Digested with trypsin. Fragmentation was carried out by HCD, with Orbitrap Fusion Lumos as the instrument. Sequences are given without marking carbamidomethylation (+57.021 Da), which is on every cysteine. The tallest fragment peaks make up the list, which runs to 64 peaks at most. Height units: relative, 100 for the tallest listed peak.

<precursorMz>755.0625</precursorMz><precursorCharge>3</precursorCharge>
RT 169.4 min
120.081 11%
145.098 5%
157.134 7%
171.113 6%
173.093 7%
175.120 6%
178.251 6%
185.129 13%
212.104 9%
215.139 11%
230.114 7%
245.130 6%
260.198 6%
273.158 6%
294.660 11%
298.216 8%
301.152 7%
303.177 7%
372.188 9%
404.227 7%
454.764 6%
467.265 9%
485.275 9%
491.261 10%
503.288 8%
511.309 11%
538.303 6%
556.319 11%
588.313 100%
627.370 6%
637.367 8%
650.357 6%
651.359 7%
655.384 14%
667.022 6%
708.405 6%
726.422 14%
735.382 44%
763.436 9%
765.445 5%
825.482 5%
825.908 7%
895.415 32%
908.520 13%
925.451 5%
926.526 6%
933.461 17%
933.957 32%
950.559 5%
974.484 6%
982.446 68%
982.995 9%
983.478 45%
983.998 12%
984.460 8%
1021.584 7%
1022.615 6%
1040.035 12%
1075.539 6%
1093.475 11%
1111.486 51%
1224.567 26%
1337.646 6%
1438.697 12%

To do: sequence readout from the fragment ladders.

The uncharged mass of the precursor at m/z 755.0625 (3+) is 2262.166 Da.

Starting from water plus a proton (19.018), the y series reads from the C-terminus:
y1 175.120: +156.102 = R
y? 303.177: +128.057 = a gap, perhaps Q, or A + G
y? 404.227: +101.050 = T
y? 491.261: +87.034 = S
y? 588.313: +97.052 = P
y? 735.382: +147.069 = F
y? 895.415: +160.033 = C(+57.02)
y? 982.446: +87.031 = S
y? 1111.486: +129.040 = E
y? 1224.567: +113.081 = L/I
y? 1337.646: +113.079 = L/I
y? 1438.697: +101.051 = T
What remains between the final y ion and the whole peptide (MH+)? 824.48 = a gap that this step does not resolve

Start at 1.007 (a proton) and follow the b series from the N-terminus:
b2 173.093: +172.086 = a gap, perhaps A + T
b3 230.114: +57.021 = G
b4 301.152: +71.038 = A
b5 372.188: +71.036 = A
b6 485.275: +113.087 = L/I
b7 556.319: +71.044 = A
b8 655.384: +99.065 = V
b9 726.422: +71.038 = A
b10 825.482: +99.060 = V
b11 926.526: +101.044 = T

From these steps alone: {172.086}GAALAVAVTLLESCFPST{128.057}R. Leu and Ile weigh the same, so both are written L.

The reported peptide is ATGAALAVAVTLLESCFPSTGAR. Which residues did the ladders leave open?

- AT: calculated 172.085, observed 172.086
- GA: calculated 128.059, observed 128.057
Peptide mass: 2262.168 Da (calculated).

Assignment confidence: very high
Fragment ions: 120.081 -> imm. F, 145.098 -> a2, 157.134 -> int(AL-CO), 171.113 -> int(AV), 173.093 -> b2, 175.120 -> y1, 185.129 -> int(AL), 212.104 -> b3-H2O, 215.139 -> int(TL), 230.114 -> b3, 245.130 -> int(FP), 273.158 -> a4, 294.660 -> y6++, 301.152 -> b4, 303.177 -> y3, 372.188 -> b5, 404.227 -> y4, 467.265 -> b6-H2O, 485.275 -> b6, 491.261 -> y5, 538.303 -> b7-H2O, 556.319 -> b7, 588.313 -> y6, 637.367 -> b8-H2O, 655.384 -> b8, 708.405 -> b9-H2O, 726.422 -> b9, 735.382 -> y7, 825.482 -> b10, 895.415 -> y8, 908.520 -> b11-H2O, 926.526 -> b11, 982.446 -> y9, 1093.475 -> y10-H2O, 1111.486 -> y10, 1224.567 -> y11, 1337.646 -> y12, 1438.697 -> y13